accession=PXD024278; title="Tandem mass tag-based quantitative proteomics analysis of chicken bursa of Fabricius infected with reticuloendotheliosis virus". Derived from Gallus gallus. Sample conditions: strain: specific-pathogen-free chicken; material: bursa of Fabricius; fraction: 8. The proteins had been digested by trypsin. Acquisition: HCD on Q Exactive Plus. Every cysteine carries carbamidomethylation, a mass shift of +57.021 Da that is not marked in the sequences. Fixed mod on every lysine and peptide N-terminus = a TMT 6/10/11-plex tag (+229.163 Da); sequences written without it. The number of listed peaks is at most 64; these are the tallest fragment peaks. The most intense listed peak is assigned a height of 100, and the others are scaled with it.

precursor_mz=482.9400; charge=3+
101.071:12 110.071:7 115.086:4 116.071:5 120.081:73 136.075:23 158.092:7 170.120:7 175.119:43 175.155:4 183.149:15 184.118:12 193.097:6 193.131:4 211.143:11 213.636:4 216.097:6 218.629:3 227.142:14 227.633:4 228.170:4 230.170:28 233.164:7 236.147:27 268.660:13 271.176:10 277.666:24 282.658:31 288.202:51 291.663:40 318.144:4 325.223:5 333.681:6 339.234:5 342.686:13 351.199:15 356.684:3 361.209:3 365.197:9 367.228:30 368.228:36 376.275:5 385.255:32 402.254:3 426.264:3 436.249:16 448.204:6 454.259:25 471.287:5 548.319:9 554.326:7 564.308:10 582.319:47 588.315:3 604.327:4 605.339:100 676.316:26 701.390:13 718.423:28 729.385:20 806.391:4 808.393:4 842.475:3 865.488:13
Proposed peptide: HSQFIGYPIR
Probability: 99%
Runners-up: none close
Modifications: only the fixed ones
Precursor error: -0.0 ppm
Bonds covered: 9 of 9
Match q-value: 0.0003
Order not fixed by the main ion series: none
Peak identities: 175.119 (y1); 288.202 (y2); 385.255 (y3); 193.131 (y3^2+); 548.319 (y4); 605.339 (y5); 718.423 (y6); 865.488 (y7); 367.228 (b1); 184.118 (b1^2+); 454.259 (b2); 227.633 (b2^2+); 582.319 (b3); 291.663 (b3^2+); 729.385 (b4); 365.197 (b4^2+); 842.475 (b5); 158.092 (y1-NH3); 271.176 (y2-NH3); 368.228 (y3-NH3); 588.315 (y5-NH3); 701.390 (y6-NH3); 351.199 (y6-NH3^2+); 436.249 (b2-H2O); 218.629 (b2-H2O^2+); 564.308 (b3-H2O); 282.658 (b3-H2O^2+); 356.684 (b4-NH3^2+); 339.234 (a1); 426.264 (a2); 554.326 (a3); 183.149 (internal PI-CO); 211.143 (internal PI); 216.097 (internal SQ); 318.144 (internal GYP); 101.071 (immonium Q); 110.071 (immonium H); 120.081 (immonium F); 136.075 (immonium Y); 230.170 (tag ion)